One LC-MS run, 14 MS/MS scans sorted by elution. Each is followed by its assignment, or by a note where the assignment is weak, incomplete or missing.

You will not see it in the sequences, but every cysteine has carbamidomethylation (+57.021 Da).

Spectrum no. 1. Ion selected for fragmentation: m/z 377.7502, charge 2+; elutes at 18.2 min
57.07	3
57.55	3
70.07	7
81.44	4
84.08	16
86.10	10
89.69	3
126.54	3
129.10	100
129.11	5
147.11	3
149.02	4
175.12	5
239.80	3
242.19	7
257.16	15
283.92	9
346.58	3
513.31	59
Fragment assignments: 175.12 = y1; 513.31 = y5; 257.16 = y5++; 242.19 = b2; 70.07 = immonium P; 84.08 = immonium K-NH3; 86.10 = immonium L/I; 129.11 = immonium R
Candidates:
1. LKPGAIR [likely]

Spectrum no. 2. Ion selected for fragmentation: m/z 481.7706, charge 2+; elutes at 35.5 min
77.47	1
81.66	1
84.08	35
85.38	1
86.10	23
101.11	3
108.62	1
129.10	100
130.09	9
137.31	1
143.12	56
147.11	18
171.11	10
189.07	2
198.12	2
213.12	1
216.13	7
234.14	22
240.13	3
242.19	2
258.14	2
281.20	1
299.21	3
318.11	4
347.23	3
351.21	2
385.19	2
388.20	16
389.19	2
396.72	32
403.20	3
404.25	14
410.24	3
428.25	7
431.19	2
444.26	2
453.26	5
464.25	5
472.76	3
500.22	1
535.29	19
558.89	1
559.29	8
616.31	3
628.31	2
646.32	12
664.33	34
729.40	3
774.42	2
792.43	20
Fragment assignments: 147.11 = y1; 234.14 = y2; 347.23 = y3; 404.25 = y4; 535.29 = y5; 664.33 = y6; 792.43 = y7; 396.72 = y7++; 453.26 = y8++; 171.11 = b2; 299.21 = b3; 428.25 = b4; 559.29 = b5; 616.31 = b6; 729.40 = b7; 129.10 = y1-H2O; 130.09 = y1-NH3; 216.13 = y2-H2O; 646.32 = y6-H2O; 774.42 = y7-H2O; 388.20 = y7-NH3++; 444.26 = y8-H2O++; 281.20 = b3-H2O; 410.24 = b4-H2O; 143.12 = a2; 472.76 = parent-H2O++; 189.07 = internal MG; 240.13 = internal KE-H2O; 242.19 = internal LK; 258.14 = internal KE; 318.11 = internal EMG; 389.19 = internal KEM; 431.19 = internal EMGL; 84.08 = immonium K-NH3; 86.10 = immonium L/I; 101.11 = immonium K
Candidates:
1. GLKEMGLSK [confident]
Mass error: -0.0 ppm
Species: Bacillus atrophaeus

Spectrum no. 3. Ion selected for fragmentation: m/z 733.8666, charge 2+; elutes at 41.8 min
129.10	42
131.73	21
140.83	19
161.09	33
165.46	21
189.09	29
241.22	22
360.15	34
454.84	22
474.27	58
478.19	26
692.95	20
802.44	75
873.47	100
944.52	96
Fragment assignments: 474.27 = y4; 802.44 = y7; 873.47 = y8; 944.52 = y9; 189.09 = b2; 360.15 = b4; 129.10 = y1-H2O; 161.09 = a2
Candidates:
1. TSGNYAASLQAQQK [probable]
Mass error: +1.7 ppm
Species: Bacillus atrophaeus

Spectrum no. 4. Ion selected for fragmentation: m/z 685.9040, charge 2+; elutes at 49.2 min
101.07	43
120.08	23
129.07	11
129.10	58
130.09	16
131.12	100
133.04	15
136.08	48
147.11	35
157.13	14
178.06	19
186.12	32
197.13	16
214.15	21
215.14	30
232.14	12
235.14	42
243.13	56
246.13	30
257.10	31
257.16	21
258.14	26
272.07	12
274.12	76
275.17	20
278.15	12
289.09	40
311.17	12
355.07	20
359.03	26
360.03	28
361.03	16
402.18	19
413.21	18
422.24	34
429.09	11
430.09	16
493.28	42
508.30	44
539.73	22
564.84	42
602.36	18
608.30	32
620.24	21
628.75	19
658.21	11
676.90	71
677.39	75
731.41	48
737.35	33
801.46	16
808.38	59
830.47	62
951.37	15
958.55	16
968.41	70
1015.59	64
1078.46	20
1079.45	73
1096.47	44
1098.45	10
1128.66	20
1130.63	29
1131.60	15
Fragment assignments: 232.14 = y2; 602.36 = y5; 731.41 = y6; 830.47 = y7; 958.55 = y8; 1015.59 = y9; 508.30 = y9++; 1128.66 = y10; 564.84 = y10++; 243.13 = b2; 215.14 = a2; 676.90 = parent-H2O++; 677.39 = parent-NH3++
Candidates:
1. ELIGKVEELKGR [confident]
Mass error: +0.4 ppm
Species: Bacillus atrophaeus
Probably co-isolated: LCQCAEDAFQK, charge 2, m/z 685.30; its peaks: 147.11 = y1; 274.12 = b2; 275.17 = y2; 402.18 = b3; 422.24 = y3; 493.28 = y4; 608.30 = y5; 737.35 = y6; 808.38 = y7; 968.41 = y8; 1096.47 = y9

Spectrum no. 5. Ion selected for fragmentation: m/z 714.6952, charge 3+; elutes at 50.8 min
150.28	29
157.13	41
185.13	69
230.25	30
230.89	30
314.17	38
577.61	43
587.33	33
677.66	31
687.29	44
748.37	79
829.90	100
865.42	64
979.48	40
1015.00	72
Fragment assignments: 748.37 = y13++; 829.90 = y14++; 865.42 = y15++; 979.48 = y17++; 1015.00 = y18++; 185.13 = b2; 314.17 = b3; 157.13 = a2
Candidates:
1. IAEVAYHVNQDTDNIGARR [probable]
Mass error: +1.1 ppm
Species: Bacillus atrophaeus

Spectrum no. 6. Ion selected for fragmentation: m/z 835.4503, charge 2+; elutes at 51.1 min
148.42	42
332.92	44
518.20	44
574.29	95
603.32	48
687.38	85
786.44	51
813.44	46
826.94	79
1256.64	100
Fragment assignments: 574.29 = y5; 687.38 = y6; 786.44 = y7; 1256.64 = y11; 826.94 = parent-NH3++
Candidates:
1. TPSKNDQLVLGVNER [probable]
Mass error: +3.9 ppm
Species: Bacillus atrophaeus

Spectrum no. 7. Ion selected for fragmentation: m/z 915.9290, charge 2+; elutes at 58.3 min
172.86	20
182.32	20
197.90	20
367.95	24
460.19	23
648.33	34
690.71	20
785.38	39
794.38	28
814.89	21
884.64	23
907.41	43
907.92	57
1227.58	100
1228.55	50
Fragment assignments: 648.33 = y6; 785.38 = y7; 1227.58 = y11; 794.38 = y14++; 907.41 = parent-NH3++; 907.92 = parent-NH3++ iso1
Candidates:
1. WGNFVNQEAHGESVTR [probable]
Mass error: -0.6 ppm
Species: Bacillus atrophaeus

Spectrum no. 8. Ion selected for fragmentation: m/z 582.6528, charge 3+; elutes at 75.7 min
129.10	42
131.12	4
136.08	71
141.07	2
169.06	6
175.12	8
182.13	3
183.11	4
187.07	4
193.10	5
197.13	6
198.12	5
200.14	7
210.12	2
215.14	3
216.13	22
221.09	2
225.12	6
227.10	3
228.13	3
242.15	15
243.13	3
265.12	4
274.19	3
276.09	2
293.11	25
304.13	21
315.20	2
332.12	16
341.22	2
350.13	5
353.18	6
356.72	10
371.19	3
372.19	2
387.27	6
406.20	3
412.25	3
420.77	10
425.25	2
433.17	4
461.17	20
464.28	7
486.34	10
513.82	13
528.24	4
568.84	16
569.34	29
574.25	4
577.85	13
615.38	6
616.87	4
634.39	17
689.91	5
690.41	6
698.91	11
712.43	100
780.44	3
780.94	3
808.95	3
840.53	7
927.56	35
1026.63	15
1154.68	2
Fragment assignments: 175.12 = y1; 274.19 = y2; 387.27 = y3; 486.34 = y4; 615.38 = y5; 712.43 = y6; 356.72 = y6++; 840.53 = y7; 420.77 = y7++; 927.56 = y8; 464.28 = y8++; 1026.63 = y9; 513.82 = y9++; 1154.68 = y10; 577.85 = y10++; 634.39 = y11++; 698.91 = y12++; 780.44 = y13++; 808.95 = y14++; 187.07 = b2; 350.13 = b3; 412.25 = y7-NH3++; 568.84 = y10-H2O++; 569.34 = y10-NH3++; 689.91 = y12-H2O++; 690.41 = y12-NH3++; 169.06 = b2-H2O; 332.12 = b3-H2O; 461.17 = b4-H2O; 574.25 = b5-H2O; 193.10 = internal GY-CO; 198.12 = internal SK-H2O; 200.14 = internal QV-CO; 215.14 = internal EL-CO; 216.13 = internal SK; 221.09 = internal GY; 225.12 = internal EL-H2O; 227.10 = internal PE; 228.13 = internal QV; 242.15 = internal LQ; 243.13 = internal EL; 265.12 = internal YE-CO; 293.11 = internal YE; 315.20 = internal VSK; 341.22 = internal LQV; 353.18 = internal ELQ-H2O; 371.19 = internal ELQ; 406.20 = internal YEL; 136.08 = immonium Y; 780.94 = y13++ iso1
Candidates:
1. EGYELQVSKPEVIVR [confident]
Mass error: +0.4 ppm
Species: Bacillus atrophaeus

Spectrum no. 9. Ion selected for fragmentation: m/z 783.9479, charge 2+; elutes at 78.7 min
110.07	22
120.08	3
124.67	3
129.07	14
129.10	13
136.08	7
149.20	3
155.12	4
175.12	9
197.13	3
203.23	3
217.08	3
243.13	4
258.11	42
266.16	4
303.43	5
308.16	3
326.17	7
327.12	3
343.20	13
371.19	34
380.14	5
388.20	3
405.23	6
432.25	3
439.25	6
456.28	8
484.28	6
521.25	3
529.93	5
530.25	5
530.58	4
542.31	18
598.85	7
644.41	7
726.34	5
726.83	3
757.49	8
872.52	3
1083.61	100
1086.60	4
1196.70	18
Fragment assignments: 175.12 = y1; 432.25 = y3; 644.41 = y5; 757.49 = y6; 872.52 = y7; 1083.61 = y9; 542.31 = y9++; 1196.70 = y10; 598.85 = y10++; 129.07 = b2; 258.11 = b3; 371.19 = b4; 484.28 = b5; 343.20 = a4; 456.28 = a5; 243.13 = internal EI
Candidates:
1. GAEILPNDIVIKER [confident]
Mass error: +2.3 ppm
Species: Bacillus atrophaeus

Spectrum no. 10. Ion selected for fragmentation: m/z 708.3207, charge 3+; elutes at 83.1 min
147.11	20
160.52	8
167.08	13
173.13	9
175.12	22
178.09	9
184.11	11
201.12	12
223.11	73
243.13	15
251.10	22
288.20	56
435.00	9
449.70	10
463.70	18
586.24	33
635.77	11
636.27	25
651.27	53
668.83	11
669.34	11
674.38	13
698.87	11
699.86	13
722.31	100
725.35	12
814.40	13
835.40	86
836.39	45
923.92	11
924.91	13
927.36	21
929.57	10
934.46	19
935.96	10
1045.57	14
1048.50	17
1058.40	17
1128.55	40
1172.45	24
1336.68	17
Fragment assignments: 175.12 = y1; 651.27 = y5; 722.31 = y6; 835.40 = y7; 934.46 = y8; 1048.50 = y9; 923.92 = y16-NH3++; 927.36 = b8-NH3; 463.70 = b8-H2O++; 1058.40 = b9-NH3; 1172.45 = b10-NH3; 586.24 = b10-H2O++; 635.77 = b11-H2O++; 636.27 = b11-NH3++
Candidates:
1. QMQSFHGQMNVLASEMER [probable]
Mass error: +0.4 ppm
Species: Bacillus atrophaeus

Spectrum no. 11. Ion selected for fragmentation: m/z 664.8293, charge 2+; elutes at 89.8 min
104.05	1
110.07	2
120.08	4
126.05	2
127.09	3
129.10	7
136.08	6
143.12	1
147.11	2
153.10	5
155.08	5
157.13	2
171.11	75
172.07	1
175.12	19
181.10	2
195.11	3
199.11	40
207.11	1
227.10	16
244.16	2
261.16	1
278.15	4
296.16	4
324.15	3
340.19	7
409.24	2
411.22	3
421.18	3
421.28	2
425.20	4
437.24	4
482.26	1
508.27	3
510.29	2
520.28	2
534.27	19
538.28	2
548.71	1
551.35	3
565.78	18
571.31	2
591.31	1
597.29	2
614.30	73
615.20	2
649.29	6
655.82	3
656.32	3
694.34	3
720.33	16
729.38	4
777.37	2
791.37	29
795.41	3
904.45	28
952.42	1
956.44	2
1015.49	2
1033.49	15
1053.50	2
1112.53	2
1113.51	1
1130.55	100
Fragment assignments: 175.12 = y1; 421.18 = y3; 534.27 = y4; 649.29 = y5; 720.33 = y6; 791.37 = y7; 904.45 = y8; 1033.49 = y9; 1130.55 = y10; 565.78 = y10++; 614.30 = y11++; 199.11 = b2; 296.16 = b3; 425.20 = b4; 538.28 = b5; 1015.49 = y9-H2O; 1112.53 = y10-H2O; 1113.51 = y10-NH3; 181.10 = b2-H2O; 278.15 = b3-H2O; 520.28 = b5-H2O; 591.31 = b6-H2O; 777.37 = b8-H2O; 171.11 = a2; 510.29 = a5; 655.82 = parent-H2O++; 656.32 = parent-NH3++; 195.11 = internal PP; 227.10 = internal PE; 324.15 = internal PPE; 340.19 = internal PEL; 411.22 = internal PELA; 437.24 = internal PPEL; 482.26 = internal PELAA; 508.27 = internal PPELA; 597.29 = internal PELAAD; 104.05 = immonium M
Candidates:
1. TPPELAADIMDR [confident]
Mass error: -0.1 ppm
Species: Bacillus atrophaeus

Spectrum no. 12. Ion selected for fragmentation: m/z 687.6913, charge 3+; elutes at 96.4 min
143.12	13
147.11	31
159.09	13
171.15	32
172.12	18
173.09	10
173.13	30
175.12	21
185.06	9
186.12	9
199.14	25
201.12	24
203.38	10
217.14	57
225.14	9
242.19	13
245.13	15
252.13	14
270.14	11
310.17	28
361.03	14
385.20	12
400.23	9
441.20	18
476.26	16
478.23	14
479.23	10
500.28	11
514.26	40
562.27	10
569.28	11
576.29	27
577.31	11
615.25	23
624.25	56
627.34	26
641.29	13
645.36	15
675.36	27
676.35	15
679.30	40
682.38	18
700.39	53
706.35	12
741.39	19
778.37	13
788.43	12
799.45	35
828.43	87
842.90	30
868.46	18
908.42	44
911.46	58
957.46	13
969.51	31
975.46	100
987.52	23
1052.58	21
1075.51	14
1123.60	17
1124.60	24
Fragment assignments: 147.11 = y1; 310.17 = y2; 514.26 = y4; 627.34 = y5; 741.39 = y6; 828.43 = y7; 975.46 = y8; 242.19 = b2; 500.28 = b4; 700.39 = b6; 799.45 = b7; 400.23 = b7++; 987.52 = b9; 911.46 = y8-CH4SO; 957.46 = y8-H2O; 479.23 = y8-H2O++; 682.38 = b6-H2O; 969.51 = b9-H2O
Candidates:
1. LKEETVVSTVM[+15.9949]SNLGFYK [confident]
Mass error: +1.0 ppm
Species: Bacillus atrophaeus

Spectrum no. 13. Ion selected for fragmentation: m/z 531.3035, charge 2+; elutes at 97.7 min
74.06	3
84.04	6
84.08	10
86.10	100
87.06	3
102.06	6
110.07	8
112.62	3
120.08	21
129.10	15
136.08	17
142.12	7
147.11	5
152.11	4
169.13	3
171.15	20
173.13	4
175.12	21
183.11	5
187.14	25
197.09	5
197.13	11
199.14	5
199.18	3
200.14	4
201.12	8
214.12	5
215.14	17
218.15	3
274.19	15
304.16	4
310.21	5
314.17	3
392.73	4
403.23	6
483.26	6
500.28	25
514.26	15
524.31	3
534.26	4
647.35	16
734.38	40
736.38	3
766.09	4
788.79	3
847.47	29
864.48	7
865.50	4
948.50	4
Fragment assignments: 175.12 = y1; 274.19 = y2; 403.23 = y3; 500.28 = y4; 647.35 = y5; 734.38 = y6; 847.47 = y7; 215.14 = b2; 483.26 = y4-NH3; 197.13 = b2-H2O; 310.21 = b3-H2O; 187.14 = a2; 173.13 = internal LS-CO; 183.11 = internal LS-H2O; 201.12 = internal LS; 74.06 = immonium T; 84.04 = immonium E-H2O; 86.10 = immonium L/I; 102.06 = immonium E; 120.08 = immonium F
Candidates:
1. LTLSFPEVR [confident]
Mass error: +0.7 ppm
Species: Bacillus atrophaeus

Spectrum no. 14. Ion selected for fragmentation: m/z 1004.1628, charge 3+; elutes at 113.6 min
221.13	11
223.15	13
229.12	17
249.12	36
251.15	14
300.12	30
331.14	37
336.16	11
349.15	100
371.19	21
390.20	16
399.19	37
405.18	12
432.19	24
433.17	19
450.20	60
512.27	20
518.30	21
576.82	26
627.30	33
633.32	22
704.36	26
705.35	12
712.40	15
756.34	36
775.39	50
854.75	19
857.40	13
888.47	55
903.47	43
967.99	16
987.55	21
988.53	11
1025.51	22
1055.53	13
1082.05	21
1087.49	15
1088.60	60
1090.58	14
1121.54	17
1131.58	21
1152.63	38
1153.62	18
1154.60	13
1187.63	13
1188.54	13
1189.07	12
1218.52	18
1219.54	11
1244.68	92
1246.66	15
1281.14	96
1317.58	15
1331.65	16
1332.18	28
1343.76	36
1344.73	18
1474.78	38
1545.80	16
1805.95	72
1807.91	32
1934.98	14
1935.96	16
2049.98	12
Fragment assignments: 390.20 = y3; 518.30 = y4; 633.32 = y5; 704.36 = y6; 775.39 = y7; 888.47 = y8; 987.55 = y9; 1088.60 = y10; 1244.68 = y12; 1343.76 = y13; 1474.78 = y14; 1545.80 = y15; 1805.95 = y17; 903.47 = y17++; 1934.98 = y18; 967.99 = y18++; 2049.98 = y19; 1025.51 = y19++; 1082.05 = y20++; 1131.58 = y21++; 1281.14 = y24++; 1331.65 = y25++; 349.15 = b3; 450.20 = b4; 331.14 = b3-H2O; 432.19 = b4-H2O; 433.17 = b4-NH3; 221.13 = internal FT-CO; 229.12 = internal LD; 249.12 = internal FT; 300.12 = internal PSD; 371.19 = internal IAAD; 399.19 = internal PSDV; 512.27 = internal PSDVL; 627.30 = internal PSDVLD
Candidates:
1. NSFTPSDVLDEPYAMVGVTVIAADKNEK [confident]
Mass error: +0.8 ppm
Species: Bacillus atrophaeus

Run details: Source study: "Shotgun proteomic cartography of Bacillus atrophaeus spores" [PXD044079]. Source organism: Bacillus atrophaeus ATCC 9372. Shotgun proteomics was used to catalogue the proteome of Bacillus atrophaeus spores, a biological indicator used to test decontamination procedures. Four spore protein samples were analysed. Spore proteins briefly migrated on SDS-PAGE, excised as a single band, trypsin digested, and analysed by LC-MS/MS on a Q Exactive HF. Recorded for this sample: strain: ATCC 9372; material: spores; extract: SDS-PAGE single band, trypsin digest. Enzyme: trypsin. Instrument for these spectra: Q Exactive HF.